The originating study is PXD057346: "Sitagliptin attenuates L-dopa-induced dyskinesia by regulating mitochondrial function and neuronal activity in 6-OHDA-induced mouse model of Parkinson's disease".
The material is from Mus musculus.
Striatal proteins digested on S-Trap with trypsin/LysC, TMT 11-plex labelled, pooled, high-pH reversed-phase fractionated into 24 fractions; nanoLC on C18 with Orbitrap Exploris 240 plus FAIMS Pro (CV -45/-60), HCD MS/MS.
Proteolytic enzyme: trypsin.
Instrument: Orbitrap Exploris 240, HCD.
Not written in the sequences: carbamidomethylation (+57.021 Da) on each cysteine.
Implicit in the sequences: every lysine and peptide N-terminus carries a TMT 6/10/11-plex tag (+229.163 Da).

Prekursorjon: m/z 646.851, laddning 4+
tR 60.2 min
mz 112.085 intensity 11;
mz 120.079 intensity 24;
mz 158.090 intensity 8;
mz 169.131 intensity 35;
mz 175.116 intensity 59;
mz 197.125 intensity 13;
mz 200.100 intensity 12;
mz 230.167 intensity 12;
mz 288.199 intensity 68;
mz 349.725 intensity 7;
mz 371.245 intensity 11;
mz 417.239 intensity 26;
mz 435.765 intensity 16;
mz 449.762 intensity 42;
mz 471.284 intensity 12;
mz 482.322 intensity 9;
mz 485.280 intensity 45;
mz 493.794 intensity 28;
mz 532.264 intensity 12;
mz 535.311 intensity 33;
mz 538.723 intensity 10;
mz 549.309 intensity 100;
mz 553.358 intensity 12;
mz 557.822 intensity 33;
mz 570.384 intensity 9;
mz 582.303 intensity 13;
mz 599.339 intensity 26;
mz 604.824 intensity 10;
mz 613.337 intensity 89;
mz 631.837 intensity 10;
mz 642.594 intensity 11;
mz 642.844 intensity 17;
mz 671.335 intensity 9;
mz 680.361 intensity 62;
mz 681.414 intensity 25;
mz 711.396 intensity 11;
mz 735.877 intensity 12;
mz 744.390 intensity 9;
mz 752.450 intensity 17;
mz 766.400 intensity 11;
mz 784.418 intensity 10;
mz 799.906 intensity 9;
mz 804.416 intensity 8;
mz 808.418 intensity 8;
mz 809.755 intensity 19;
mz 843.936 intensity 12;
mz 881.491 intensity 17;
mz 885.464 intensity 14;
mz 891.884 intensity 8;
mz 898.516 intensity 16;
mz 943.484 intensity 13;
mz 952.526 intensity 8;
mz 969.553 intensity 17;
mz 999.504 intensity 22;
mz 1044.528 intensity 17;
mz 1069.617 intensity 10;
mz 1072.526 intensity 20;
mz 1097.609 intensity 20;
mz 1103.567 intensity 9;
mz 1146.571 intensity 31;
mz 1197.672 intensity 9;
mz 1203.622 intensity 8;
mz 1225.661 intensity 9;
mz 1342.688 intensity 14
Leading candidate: LRAQAEAQQPVFNTLRDELR (0.99)
Elemental formula: C109[13C]4H187N34[15N]O34
Calculated mass: 2583.4084 Da
Source protein: Plectin (Plec, Q9QXS1)
Position in protein: 1280-1299
Taxon: Mus musculus
Marked peaks: R-NH3 immonium 112.085, F immonium 120.079, y1-NH3 158.090, int. PV-CO 169.131, y1 175.116, int. PV 197.125, int. AQ 200.100, intact tag 230.167, y2 288.199, b4 2+ 349.725, y3 417.239, b6 2+ 449.762, b2-NH3 482.322, b7 2+ 485.280, y4 532.264, b8 2+ 549.309, b3-NH3 553.358, b3 570.384, y9 2+ 582.303, b9-NH3 2+ 604.824, b9 2+ 613.337, y10 2+ 631.837, p-NH3 4+ 642.594, p-NH3 4+ isotope 642.844, y5-NH3 671.335, y11 2+ 680.361, b4-NH3 681.414, b11 2+ 711.396, y12-NH3 2+ 735.877, y12 2+ 744.390, b5-NH3 752.450, b18 3+ 766.400, y6-NH3 784.418, y13-NH3 2+ 799.906, y13 2+ 808.418, y14 2+ 843.936, b6-NH3 881.491, y7-NH3 885.464, b6 898.516, b7-NH3 952.526, b7 969.553, y8-NH3 999.504, a8 1069.617, b8 1097.609, y9-NH3 1146.571, a9 1197.672, b9 1225.661, y11-NH3 1342.688